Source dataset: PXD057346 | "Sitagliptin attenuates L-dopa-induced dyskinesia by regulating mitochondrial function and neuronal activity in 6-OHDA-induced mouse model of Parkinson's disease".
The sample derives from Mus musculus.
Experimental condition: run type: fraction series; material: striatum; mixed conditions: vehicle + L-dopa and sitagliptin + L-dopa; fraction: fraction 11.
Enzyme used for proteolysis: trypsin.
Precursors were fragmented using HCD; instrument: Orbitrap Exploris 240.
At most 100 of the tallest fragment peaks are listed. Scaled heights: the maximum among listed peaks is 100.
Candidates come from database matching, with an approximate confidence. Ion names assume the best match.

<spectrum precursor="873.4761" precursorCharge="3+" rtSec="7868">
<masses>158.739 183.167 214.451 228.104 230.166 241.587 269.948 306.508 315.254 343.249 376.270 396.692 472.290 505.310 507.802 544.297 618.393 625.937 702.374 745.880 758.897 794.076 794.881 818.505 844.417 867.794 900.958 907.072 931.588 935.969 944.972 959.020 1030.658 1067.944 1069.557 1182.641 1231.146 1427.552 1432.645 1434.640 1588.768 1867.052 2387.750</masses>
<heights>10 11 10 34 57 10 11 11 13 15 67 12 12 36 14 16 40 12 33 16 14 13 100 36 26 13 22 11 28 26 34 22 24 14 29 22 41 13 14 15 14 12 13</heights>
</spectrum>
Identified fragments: 376.27 is y(1), 505.31 is y(2), 618.39 is y(3), 818.51 is y(5), 931.59 is y(6), 1030.66 is y(7), 959.02 is y(14)++, 343.25 is b(1), 472.29 is b(2), 702.37 is b(4), 1588.77 is b(11), 794.88 is b(11)++, 844.42 is b(12)++, 900.96 is b(13)++, 1069.56 is b(7)-NH3, 1182.64 is b(8)-NH3, 935.97 is b(14)-NH3++, 315.25 is a(1), 867.79 is parent-NH3+++, 230.17 is intact tag
Hits:
- [+229.1629]-IETELRDIC[+57.0215]NDVLSLLEK[+229.1629] [99%]
Modifications: a TMT 6/10/11-plex tag on the N-terminus, carbamidomethylation on C9 and a TMT 6/10/11-plex tag on K18
Chemical formula: C108[13C]8H198N26[15N]2O37S
Calculated monoisotopic mass: 2617.4402 Da
Precursor error: -12.9 ppm
Intensity explained: 64%
Backbone bonds with an ion: 9 of 17
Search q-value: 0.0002
Protein: 14-3-3 protein zeta/delta (Ywhaz, P63101)
Protein positions: 86-103
Protein's organism: Mus musculus
Neutral mass: 2617.406 Da
Order taken from the database: T3-E4, L5-D11, S14-L15